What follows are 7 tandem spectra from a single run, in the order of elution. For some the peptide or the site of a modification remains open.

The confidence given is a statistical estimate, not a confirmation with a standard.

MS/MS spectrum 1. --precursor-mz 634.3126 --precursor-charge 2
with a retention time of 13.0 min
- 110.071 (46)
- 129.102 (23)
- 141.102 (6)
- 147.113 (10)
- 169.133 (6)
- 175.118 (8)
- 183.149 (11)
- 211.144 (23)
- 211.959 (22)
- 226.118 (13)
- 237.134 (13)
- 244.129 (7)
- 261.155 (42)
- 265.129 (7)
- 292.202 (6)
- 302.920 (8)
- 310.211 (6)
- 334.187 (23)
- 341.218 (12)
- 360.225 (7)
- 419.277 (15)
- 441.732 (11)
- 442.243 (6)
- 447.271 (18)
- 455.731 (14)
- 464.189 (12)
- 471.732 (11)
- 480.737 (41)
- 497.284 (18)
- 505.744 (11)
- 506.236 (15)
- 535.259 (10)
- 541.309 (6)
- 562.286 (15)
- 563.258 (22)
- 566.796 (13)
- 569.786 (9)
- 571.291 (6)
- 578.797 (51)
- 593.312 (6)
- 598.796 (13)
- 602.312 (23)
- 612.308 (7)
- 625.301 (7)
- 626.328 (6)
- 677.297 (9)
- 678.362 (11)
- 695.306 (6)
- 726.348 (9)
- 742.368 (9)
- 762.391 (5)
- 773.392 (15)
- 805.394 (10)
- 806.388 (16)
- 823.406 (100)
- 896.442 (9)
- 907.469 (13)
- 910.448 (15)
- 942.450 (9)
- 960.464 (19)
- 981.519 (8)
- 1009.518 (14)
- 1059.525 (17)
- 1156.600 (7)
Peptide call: APQTQHVSPM[Oxidation]R (confidence 0.30)
Labelled peaks: 110.071: Imm-H, 141.102: a2, 175.118: y1, 442.243: y4-64, 506.236: y4, 541.309: y5-64, 566.796: y10-64^2+, 598.796: y10^2+, 602.312: prec-64^2+, 742.368: y6, 762.391: b7, 907.469: y8-64

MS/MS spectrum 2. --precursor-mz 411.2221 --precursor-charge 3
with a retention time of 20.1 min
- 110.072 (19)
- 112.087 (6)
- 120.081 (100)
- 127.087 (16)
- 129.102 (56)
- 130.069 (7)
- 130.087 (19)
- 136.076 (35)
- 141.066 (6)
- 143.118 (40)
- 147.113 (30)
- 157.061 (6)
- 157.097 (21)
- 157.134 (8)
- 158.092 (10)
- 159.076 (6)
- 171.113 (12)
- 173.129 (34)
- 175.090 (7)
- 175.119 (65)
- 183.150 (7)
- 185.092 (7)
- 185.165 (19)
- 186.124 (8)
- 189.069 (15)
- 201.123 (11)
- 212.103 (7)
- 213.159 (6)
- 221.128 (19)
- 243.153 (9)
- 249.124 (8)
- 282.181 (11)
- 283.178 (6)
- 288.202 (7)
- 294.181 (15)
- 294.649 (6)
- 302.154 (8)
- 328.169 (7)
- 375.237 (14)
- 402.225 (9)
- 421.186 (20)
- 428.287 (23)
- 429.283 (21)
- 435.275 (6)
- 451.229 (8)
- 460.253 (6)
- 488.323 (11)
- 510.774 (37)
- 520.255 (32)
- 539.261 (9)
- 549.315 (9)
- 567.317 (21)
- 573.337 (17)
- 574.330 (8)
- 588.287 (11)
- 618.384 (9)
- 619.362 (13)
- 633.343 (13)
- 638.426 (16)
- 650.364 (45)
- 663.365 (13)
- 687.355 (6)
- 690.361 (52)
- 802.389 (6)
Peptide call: [Delta:H(2)C(2)]-IMGPNYTPGKK (confidence 0.35)
Labelled peaks: 129.102: y1-18, 130.087: y1-17, 136.076: Imm-Y, 147.113: y1, 243.153: a2, 328.169: b3, 429.283: y4, 539.261: b5

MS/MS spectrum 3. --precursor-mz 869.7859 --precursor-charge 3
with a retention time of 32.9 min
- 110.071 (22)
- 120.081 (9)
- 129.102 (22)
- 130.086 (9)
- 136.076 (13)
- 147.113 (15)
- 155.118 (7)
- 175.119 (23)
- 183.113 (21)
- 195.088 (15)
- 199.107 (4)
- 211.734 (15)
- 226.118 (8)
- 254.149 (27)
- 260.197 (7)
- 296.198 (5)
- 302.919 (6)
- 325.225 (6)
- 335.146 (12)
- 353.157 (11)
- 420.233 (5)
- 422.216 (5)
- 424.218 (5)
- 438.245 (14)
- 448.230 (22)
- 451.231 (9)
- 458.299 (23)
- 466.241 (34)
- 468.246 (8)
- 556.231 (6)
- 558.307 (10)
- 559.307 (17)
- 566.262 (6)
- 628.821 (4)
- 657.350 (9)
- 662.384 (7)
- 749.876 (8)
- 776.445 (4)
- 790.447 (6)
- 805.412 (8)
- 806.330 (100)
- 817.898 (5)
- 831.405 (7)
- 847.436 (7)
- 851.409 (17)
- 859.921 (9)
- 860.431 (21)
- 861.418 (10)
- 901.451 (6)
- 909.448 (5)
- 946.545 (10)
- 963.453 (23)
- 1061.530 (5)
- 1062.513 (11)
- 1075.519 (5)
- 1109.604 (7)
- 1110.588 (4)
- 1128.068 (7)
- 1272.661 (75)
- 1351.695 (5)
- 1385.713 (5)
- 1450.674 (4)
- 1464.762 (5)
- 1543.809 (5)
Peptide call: [Delta:H(2)C(2)]-VGAVDADKHHSLGGQYGVQGFPTIK (confidence 0.75)
Labelled peaks: 110.071: Imm-H, 120.081: Imm-F, 129.102: y1-18, 130.086: y1-17, 136.076: Imm-Y, 147.113: y1, 155.118: a2, 183.113: b2, 254.149: b3, 260.197: y2, 451.231: b9-18^2+, 458.299: y4, 468.246: b5, 628.821: b12^2+, 662.384: y6, 749.876: b15^2+, 790.447: y7, 831.405: b16^2+, 851.409: b17-17^2+, 859.921: b17^2+, 901.451: b9-18, 909.448: b18^2+, 946.545: y9, 1061.530: y20-18^2+, 1075.519: b21^2+, 1109.604: y10, 1128.068: y21^2+, 1351.695: y13, 1464.762: y14

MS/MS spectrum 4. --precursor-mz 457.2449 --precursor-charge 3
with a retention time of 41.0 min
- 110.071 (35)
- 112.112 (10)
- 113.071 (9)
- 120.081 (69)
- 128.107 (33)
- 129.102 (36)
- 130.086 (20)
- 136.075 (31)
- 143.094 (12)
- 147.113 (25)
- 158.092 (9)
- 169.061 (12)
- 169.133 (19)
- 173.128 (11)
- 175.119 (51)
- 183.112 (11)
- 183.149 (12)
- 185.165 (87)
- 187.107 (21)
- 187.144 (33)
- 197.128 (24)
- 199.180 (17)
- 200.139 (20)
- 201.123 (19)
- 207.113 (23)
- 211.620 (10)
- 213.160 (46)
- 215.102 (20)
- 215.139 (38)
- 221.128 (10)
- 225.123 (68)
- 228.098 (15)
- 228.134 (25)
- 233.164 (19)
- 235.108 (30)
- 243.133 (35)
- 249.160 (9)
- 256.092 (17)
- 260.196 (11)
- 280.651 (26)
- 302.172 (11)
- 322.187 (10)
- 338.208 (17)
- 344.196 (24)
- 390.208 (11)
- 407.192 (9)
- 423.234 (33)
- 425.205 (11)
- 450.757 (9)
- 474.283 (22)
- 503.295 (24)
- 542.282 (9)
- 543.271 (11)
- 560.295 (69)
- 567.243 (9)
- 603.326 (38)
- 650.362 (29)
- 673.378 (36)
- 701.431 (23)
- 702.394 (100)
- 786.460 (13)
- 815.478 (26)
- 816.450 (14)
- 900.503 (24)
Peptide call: [Delta:H(2)C(2)]-DNTINLIHTFR (confidence 0.80)
Labelled peaks: 110.071: Imm-H, 120.081: Imm-F, 158.092: y1-17, 175.119: y1, 228.098: a2, 256.092: b2, 280.651: y4^2+, 322.187: y2, 423.234: y3, 450.757: y7^2+, 542.282: y4-18, 543.271: y4-17, 560.295: y4, 567.243: b5-17, 673.378: y5, 786.460: y6, 900.503: y7

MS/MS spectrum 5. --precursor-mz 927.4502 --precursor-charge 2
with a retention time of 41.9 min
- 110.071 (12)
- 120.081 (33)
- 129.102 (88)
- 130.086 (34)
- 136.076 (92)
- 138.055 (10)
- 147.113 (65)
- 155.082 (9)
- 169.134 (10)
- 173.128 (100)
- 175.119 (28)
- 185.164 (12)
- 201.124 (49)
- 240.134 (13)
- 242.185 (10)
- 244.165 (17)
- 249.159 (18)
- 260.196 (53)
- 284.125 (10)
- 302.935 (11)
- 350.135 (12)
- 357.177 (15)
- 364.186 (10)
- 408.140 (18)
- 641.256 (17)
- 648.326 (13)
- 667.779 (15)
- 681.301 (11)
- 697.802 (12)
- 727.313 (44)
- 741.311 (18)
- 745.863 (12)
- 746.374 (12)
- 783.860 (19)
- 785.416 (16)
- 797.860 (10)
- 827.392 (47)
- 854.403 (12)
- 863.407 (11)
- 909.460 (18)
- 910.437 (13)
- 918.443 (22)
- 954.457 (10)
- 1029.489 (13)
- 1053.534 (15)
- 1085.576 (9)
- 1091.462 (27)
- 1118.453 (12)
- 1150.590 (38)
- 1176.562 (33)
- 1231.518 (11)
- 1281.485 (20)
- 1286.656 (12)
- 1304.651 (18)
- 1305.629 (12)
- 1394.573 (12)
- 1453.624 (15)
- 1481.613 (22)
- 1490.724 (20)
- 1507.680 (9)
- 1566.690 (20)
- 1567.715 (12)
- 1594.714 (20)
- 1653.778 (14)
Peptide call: SIYGEKFEDENFILK with a sodium ion in place of a proton (+21.982 Da); the site is not settled (confidence 0.90)
Labelled peaks: 120.081: Imm-F, 129.102: y1-18, 130.086: y1-17, 136.076: Imm-Y, 147.113: y1, 173.128: a2, 201.124: b2, 242.185: y2-18, 260.196: y2, 350.135: internal YGE, 364.186: b3, 667.779: b11^2+, 741.311: b12^2+, 745.863: y12^2+, 797.860: b13^2+, 827.392: y13^2+, 854.403: b14^2+, 918.443: prec-18^2+, 954.457: b8, 1029.489: y8, 1091.462: b9, 1176.562: y9, 1286.656: y10-18, 1304.651: y10, 1453.624: a12, 1481.613: b12, 1490.724: y12, 1594.714: b13, 1653.778: y13

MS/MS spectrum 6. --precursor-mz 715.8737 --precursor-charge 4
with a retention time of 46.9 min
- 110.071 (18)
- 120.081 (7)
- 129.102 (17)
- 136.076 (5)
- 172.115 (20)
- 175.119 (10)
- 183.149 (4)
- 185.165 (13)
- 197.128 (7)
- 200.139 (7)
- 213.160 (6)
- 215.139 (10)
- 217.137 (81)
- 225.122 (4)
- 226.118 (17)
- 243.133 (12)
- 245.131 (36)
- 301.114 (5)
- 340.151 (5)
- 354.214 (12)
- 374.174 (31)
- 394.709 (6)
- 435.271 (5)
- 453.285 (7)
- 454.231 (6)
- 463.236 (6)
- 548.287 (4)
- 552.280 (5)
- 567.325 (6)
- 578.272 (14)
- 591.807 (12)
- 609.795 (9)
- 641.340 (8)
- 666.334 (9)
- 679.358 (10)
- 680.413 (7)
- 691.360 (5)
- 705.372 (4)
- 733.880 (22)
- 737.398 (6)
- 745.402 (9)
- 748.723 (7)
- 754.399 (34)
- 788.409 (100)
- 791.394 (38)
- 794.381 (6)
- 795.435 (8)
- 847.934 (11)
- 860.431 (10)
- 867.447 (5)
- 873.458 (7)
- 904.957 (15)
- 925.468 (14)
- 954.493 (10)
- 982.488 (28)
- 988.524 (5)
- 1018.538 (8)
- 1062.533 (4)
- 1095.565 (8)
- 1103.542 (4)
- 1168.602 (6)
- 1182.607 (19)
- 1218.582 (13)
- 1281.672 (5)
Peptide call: MLEIDP[Oxidation]QKVNIN[Ammonia-loss]GGAVSLGHPIGMSGAR (confidence 0.40)
Labelled peaks: 110.071: Imm-H, 175.119: y1, 215.139: internal LE-28, 217.137: a2, 225.122: internal LE-18, 243.133: internal LE, 245.131: b2, 374.174: b3, 394.709: y8^2+, 454.231: y9-18^2+, 463.236: y9^2+, 548.287: y11^2+, 578.272: y6, 591.807: y12^2+, 641.340: y13^2+, 691.360: y7, 705.372: y15^2+, 733.880: y16^2+, 788.409: y8, 925.468: y9, 982.488: y10, 1095.565: y11, 1182.607: y12, 1281.672: y13

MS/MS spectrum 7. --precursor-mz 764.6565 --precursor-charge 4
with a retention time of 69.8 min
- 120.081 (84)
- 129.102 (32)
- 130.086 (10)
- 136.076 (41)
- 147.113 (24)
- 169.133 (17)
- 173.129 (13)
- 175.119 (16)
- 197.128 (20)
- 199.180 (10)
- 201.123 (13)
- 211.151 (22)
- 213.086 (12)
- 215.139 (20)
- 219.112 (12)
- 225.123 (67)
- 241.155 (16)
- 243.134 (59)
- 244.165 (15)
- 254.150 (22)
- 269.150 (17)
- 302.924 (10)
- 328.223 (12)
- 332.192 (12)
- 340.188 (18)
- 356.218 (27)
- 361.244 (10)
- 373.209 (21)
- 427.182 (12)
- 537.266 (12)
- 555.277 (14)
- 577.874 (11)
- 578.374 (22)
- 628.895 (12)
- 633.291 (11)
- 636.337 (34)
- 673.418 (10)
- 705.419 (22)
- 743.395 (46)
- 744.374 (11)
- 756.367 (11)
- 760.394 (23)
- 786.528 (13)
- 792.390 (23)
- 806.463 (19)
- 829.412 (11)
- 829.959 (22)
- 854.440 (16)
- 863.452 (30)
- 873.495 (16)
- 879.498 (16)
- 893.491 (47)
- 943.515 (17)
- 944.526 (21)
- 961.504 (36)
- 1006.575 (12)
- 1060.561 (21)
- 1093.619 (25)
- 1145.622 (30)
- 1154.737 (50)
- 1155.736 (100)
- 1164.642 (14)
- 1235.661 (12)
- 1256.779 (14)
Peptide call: no confident match

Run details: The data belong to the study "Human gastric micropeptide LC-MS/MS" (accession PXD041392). Source organism: Homo sapiens. Recorded for this sample: extract: 3-10 kDa ultrafiltration fraction. Enzyme used for proteolysis: trypsin. Instrument: Orbitrap Fusion Lumos; fragmentation: HCD.